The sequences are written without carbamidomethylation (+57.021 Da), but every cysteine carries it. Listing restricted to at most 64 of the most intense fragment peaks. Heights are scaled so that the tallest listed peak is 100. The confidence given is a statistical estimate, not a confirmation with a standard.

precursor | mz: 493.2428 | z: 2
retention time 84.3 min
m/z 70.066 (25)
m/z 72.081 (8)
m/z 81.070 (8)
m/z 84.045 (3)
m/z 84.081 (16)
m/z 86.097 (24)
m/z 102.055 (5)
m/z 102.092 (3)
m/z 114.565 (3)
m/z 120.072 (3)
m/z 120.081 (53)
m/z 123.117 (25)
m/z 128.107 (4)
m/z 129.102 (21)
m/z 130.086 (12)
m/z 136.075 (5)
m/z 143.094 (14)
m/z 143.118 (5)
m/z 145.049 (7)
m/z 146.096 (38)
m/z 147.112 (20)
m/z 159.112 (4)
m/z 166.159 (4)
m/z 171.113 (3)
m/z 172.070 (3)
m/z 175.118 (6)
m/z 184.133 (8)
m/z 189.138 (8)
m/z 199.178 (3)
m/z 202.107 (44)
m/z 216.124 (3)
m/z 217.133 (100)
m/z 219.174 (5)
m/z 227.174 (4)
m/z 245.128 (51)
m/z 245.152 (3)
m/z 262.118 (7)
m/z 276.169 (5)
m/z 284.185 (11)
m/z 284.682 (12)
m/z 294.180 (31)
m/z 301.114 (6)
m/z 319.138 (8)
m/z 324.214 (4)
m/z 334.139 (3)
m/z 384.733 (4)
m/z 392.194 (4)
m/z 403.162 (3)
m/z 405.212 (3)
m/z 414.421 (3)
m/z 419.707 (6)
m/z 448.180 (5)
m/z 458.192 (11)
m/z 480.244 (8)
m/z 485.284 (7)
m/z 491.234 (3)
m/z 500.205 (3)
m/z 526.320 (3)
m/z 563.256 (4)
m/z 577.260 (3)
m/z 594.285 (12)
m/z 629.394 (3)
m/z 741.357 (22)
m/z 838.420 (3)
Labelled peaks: -
Candidates: not identified
Neutral mass: 984.471 Da

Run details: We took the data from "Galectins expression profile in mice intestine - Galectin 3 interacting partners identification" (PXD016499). Sample: Mus musculus. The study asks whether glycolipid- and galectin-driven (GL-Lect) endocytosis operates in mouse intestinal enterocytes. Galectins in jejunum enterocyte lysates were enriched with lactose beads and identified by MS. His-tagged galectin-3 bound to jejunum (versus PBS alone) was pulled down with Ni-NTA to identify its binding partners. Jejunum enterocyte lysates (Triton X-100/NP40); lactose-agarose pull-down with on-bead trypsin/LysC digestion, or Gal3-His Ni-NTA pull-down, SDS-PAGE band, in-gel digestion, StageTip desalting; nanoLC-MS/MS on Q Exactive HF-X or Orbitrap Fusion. The digestion used trypsin. Frag. method: HCD.